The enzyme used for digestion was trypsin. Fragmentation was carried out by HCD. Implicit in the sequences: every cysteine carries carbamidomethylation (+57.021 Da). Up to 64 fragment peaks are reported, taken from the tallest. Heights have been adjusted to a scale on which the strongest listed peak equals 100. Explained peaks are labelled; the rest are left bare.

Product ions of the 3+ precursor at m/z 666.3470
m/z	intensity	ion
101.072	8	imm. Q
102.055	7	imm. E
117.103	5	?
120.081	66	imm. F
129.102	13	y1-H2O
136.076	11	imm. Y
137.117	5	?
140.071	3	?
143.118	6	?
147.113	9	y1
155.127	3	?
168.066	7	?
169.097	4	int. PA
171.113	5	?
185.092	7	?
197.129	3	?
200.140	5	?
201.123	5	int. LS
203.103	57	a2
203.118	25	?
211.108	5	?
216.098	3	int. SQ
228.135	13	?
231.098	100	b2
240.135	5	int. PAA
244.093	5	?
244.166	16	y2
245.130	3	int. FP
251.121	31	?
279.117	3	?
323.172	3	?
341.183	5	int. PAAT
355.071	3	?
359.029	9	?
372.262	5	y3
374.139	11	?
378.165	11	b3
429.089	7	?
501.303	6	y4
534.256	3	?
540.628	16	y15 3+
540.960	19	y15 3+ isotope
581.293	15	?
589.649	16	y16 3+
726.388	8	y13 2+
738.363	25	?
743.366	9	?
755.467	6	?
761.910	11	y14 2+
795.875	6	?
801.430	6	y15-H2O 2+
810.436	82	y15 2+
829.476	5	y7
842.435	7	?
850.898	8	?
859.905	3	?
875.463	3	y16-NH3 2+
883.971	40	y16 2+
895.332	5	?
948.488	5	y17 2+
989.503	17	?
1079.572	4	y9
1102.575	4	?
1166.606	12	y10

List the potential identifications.
TEFPAATLSSYSQIEKPK, probability 99%